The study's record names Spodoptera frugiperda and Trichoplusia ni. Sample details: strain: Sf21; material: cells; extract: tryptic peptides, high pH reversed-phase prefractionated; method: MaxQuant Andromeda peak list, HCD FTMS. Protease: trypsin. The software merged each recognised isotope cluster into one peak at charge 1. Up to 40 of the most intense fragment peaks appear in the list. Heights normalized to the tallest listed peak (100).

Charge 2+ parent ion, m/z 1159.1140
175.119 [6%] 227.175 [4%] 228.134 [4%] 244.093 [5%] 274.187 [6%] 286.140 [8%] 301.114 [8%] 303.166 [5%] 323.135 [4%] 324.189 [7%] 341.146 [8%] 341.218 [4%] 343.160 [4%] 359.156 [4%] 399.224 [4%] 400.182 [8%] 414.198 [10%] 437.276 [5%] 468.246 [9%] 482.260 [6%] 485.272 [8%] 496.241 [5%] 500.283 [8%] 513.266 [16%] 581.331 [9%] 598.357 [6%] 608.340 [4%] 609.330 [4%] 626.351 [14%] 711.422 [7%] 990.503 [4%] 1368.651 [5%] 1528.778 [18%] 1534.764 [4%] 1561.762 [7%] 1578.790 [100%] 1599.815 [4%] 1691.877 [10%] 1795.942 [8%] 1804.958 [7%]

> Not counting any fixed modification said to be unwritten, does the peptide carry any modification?
Modifications to report: none.

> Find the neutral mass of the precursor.
With 1.00728 as the proton mass, (m/z − 1.00728) × 2 = 2316.213 Da.

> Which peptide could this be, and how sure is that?
LGDQVLIPLNTYTNQFPEVR, almost certain

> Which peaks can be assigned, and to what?
1578.790 y13; 513.266 b5; 626.351 b6; 414.198 b4; 1691.877 y14; 400.182 GDQV internal; 301.114 GDQ internal; 286.140 b3; 500.283 y4; 485.272 a5; 1804.958 y15; 1561.762 y13-NH3; 175.119 y1; 598.357 a6; 274.187 y2; 496.241 b5-NH3; 244.093 DQ internal; 1368.651 y11; 341.218 QVL internal; 608.340 b6-H2O; 343.160 DQV internal; 990.503 y8; 227.175 LI internal; 228.134 QV internal; 609.330 b6-NH3

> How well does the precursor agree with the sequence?
We calculate m/z 1159.1130, so the error is +0.9 ppm.

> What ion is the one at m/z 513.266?
m/z 513.266, ion b5, the first 5 residues (LGDQV), charge 1+.

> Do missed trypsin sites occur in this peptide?
No site was missed.

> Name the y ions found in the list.
y1, y2, y4, y8, y11, y13, y14 and y15.